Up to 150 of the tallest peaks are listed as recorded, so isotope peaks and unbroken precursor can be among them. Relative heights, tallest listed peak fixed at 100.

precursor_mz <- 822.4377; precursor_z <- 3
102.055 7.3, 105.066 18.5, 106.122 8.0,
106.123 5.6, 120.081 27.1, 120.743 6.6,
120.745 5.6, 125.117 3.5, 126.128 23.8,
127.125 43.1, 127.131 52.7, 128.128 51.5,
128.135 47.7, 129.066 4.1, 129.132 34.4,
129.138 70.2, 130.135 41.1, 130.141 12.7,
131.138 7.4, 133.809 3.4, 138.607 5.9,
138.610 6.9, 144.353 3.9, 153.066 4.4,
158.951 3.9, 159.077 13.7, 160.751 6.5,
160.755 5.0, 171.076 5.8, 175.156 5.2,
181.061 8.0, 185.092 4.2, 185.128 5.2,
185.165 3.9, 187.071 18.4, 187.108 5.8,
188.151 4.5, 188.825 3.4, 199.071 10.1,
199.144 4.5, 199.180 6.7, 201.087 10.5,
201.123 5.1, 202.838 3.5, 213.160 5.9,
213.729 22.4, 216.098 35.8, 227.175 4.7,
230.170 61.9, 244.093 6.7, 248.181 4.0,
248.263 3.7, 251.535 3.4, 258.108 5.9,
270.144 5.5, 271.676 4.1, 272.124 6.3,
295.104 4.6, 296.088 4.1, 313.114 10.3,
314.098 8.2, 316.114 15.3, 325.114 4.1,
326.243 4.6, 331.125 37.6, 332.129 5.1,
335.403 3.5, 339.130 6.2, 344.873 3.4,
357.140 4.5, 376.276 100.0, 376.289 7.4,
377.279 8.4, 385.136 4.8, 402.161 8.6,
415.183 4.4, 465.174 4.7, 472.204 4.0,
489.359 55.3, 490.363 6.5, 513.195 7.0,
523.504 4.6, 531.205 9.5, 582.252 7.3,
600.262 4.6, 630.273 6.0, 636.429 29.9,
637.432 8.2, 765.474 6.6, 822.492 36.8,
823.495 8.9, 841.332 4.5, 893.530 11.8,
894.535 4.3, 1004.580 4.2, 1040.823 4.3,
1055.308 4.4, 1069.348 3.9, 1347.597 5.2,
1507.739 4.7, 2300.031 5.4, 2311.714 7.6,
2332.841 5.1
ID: SQDAEVGDGTTSVVLLAGEFLK(+229.16) - fairly high, 90%
Molecular formula: C105[13C]4H178N25[15N]O38; Calculated monoisotopic mass: 2464.2900 Da; Error: +0.5 ppm; Bonds covered: 10 of 21; Source protein: T-complex protein 1 subunit eta (CCT7, Q9VHL2); Location: 84-105; Protein's organism: Drosophila melanogaster; Precursor neutral mass: 2464.291 Da; Residues whose order the peaks leave open: S1-Q2, G7-L16, A17-G18
Ion assignments: 102.06 Imm-E; 120.08 Imm-F; 126.13 reporter ion; 127.13 reporter ion; 127.13 reporter ion; 128.13 reporter ion; 128.14 reporter ion; 129.07 internal AG; 129.13 reporter ion; 129.14 reporter ion; 130.14 reporter ion; 130.14 reporter ion; 131.14 reporter ion; 159.08 internal GT; 185.13 internal LA; 185.17 internal VL-CO; 187.07 internal DA; 187.11 internal SV; 199.07 b2-NH3; 199.14 internal VV; 199.18 internal LL-CO; 201.09 internal AE; 213.16 internal VL; 216.10 b2; 227.18 internal LL; 230.17 intact tag; 244.09 internal QD; 258.11 internal AGE; 272.12 internal VGD; 313.11 b3-H2O; 314.10 b3-NH3; 316.11 internal DAE; 326.24 internal VLL; 331.13 b3; 332.13 b3 M+1; 376.28 y1; 377.28 y1 M+1; 385.14 b4-NH3; 402.16 b4; 415.18 internal DAEV; 489.36 y2; 490.36 y2 M+1; 513.20 b5-H2O; 531.21 b5; 630.27 b6; 636.43 y3; 637.43 y3 M+1; 765.47 y4; 841.33 b9-H2O; 893.53 y6; 894.54 y6 M+1

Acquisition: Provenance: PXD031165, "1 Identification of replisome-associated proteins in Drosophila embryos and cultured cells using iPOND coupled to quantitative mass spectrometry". Sampled organism(s): Drosophila melanogaster. The digest was prepared with trypsin. Fragmentation technique: HCD.